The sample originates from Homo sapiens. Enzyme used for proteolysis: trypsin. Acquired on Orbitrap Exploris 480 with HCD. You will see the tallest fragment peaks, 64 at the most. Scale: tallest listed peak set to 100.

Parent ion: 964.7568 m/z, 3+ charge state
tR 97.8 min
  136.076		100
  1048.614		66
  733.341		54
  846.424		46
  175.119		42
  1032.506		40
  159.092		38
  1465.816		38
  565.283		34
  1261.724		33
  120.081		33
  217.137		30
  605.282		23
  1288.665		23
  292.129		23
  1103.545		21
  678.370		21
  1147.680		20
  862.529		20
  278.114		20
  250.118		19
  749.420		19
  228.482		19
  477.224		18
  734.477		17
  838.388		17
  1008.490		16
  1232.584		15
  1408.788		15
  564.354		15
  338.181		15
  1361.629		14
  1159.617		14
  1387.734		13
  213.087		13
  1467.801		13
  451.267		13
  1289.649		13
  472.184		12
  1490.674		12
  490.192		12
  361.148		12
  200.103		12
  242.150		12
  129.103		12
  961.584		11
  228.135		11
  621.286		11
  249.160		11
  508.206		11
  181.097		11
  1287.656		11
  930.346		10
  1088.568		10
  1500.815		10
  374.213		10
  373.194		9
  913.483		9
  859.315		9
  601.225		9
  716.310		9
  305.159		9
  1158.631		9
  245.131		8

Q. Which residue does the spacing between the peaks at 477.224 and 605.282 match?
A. The separation is 128.058, consistent with glutamine (Q) at residue mass 128.059.

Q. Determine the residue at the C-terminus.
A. Arginine (R)

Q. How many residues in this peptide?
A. 23 amino acid residues.

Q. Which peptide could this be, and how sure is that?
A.
1) NYTEIYFPDMQEEEAWLQQCAQR (firm, 99%)

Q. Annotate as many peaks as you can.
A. F immonium = 120.081 | Y immonium = 136.076 | W immonium = 159.092 | y1 = 175.119 | int. AQ = 200.103 | int. PD = 213.087 | int. LQ = 242.150 | int. FP = 245.131 | a2 = 250.118 | b2 = 278.114 | b3-H2O = 361.148 | y3 = 374.213 | int. PDMQ = 472.184 | y4 = 477.224 | b4-H2O = 490.192 | b4 = 508.206 | int. PDMQE = 601.225 | y5 = 605.282 | b5 = 621.286 | y6-NH3 = 716.310 | y6 = 733.341 | y7 = 846.424 | y8 = 1032.506 | y9 = 1103.545 | y10 = 1232.584 | y11 = 1361.629 | y12 = 1490.674
Likely co-fragmented peptide: GLYQGFNVSVQGIIIYR [z=2] - y2 = 338.181 | y3 = 451.267 | y4 = 564.354 | y8 = 961.584 | y9 = 1048.614 | y10 = 1147.680 | y11 = 1261.724 | y12 = 1408.788 | y13 = 1465.816